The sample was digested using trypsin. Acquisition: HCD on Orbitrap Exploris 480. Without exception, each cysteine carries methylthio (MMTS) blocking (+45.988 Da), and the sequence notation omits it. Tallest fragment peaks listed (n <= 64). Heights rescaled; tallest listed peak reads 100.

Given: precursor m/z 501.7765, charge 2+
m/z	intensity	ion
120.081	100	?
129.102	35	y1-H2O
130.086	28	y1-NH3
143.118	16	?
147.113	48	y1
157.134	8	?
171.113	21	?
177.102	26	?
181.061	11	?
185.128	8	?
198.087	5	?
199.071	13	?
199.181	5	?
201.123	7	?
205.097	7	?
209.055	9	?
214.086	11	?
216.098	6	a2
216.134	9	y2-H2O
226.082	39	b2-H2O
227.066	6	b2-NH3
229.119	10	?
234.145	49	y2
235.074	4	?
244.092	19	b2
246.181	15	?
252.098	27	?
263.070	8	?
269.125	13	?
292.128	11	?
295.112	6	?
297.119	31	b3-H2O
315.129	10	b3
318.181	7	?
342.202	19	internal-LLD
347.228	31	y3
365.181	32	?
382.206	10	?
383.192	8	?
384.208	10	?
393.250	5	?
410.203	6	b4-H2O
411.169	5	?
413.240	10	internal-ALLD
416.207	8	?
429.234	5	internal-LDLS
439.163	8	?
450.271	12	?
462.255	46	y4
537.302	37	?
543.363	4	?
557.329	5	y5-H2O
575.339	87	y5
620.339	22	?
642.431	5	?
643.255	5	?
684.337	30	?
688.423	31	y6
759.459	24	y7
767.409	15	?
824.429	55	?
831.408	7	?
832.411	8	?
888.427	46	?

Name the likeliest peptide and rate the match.
ENALLDLSK (confident, 99%)
Probably mixed in: LGFM[Oxidation]SGFVK (2+), giving 171.113 -> b2 | 246.181 -> y2 | 318.181 -> b3 | 393.250 -> y3 | 450.271 -> y4 | 537.302 -> y5 | 684.337 -> y6 | 831.408 -> y7 | 888.427 -> y8